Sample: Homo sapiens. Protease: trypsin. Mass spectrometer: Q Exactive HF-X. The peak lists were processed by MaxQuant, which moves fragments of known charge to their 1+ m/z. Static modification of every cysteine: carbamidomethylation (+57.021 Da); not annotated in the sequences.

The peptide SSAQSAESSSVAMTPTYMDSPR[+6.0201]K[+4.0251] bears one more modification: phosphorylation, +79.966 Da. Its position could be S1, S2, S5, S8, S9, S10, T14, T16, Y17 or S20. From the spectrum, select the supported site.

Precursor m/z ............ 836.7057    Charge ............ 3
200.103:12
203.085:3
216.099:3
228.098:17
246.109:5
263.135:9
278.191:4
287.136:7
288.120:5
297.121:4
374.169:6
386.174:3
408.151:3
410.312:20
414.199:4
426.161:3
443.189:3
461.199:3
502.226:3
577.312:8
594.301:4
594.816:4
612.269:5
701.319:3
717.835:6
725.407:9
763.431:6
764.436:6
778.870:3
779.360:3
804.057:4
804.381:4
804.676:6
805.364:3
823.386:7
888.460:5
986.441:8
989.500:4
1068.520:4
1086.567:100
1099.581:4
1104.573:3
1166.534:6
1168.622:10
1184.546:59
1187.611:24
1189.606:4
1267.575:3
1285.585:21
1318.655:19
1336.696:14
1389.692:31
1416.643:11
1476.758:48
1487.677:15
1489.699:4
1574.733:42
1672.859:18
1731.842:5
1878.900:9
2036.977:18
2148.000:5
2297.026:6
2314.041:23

What is seen for y4 at 577.312 and y6 at 823.386 fits S20 and does not fit Y17. The signal assigned to y4 at 577.312, y6 at 823.386 and y7 at 986.441 is compatible with S20 and not with T16. The ions y4 at 577.312, y7 at 986.441 and y9 at 1184.546 fit S20 and not T14. The peptide is SSAQSAESSSVAMTPTYMDS[+79.9663]PR[+6.0201]K[+4.0251], with the modification on S20.

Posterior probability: 99%
Identified fragments:
| m/z | ion |
|---|---|
| 200.103 | int AQ |
| 203.085 | int AM |
| 216.099 | int QS |
| 228.098 | b3-H2O |
| 246.109 | b3 |
| 287.136 | int SAQ |
| 288.120 | int SAE |
| 374.169 | b4 |
| 410.312 | y3 |
| 443.189 | b5-H2O |
| 461.199 | b5 |
| 577.312 | y4 |
| 594.301 | y10-H3PO4++ |
| 725.407 | y6-H3PO4 |
| 804.057 | p-H3PO4+++ |
| 805.364 | y6-H2O |
| 823.386 | y6 |
| 888.460 | y7-H3PO4 |
| 986.441 | y7 |
| 989.500 | y8-H3PO4 |
| 1086.567 | y9-H3PO4 |
| 1166.534 | y9-H2O |
| 1184.546 | y9 |
| 1187.611 | y10-H3PO4 |
| 1267.575 | y10-H2O |
| 1285.585 | y10 |
| 1318.655 | y11-H3PO4 |
| 1389.692 | y12-H3PO4 |
| 1416.643 | y11 |
| 1487.677 | y12 |
| 1878.900 | y17-H3PO4 |
| 2036.977 | y19-H3PO4 |